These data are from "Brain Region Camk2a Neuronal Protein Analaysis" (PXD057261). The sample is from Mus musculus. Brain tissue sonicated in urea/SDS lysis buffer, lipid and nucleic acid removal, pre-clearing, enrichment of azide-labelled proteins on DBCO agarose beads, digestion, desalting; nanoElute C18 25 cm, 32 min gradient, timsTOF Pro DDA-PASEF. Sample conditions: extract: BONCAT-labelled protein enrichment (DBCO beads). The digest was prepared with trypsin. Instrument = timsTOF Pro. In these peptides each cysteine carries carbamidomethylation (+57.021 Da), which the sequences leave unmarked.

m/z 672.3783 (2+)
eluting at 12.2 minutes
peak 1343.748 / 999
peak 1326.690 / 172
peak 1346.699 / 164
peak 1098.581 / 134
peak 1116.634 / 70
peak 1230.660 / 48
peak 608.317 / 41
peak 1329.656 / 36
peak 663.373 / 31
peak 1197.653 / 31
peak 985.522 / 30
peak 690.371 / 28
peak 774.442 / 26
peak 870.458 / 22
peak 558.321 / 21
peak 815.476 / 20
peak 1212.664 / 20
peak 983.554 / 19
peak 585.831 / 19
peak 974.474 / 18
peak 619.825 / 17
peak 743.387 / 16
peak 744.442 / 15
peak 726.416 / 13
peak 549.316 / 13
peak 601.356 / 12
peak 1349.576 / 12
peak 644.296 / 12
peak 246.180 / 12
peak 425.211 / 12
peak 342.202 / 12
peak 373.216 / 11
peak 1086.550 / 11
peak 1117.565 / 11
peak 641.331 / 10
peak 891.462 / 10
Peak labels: [(1343.75, "parent"), (1098.58, "b(9)"), (1230.66, "y(10)"), (663.37, "parent-H2O++"), (1197.65, "b(10)"), (985.52, "y(8)-NH3"), (774.44, "y(6)"), (558.32, "y(9)++"), (1212.66, "y(10)-H2O"), (983.55, "b(8)"), (726.42, "b(6)"), (549.32, "y(9)-H2O++"), (246.18, "y(2)"), (342.20, "b(3)")]
Likeliest peptide: IDLLDRKEDVK, near certain
Modifications: none
Elemental formula: C58H102N16O20
Calculated monoisotopic mass: 1342.7456 Da
Backbone bonds with an ion: 8 of 10
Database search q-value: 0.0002
Organism: Mus musculus
Neutral mass: 1342.742 Da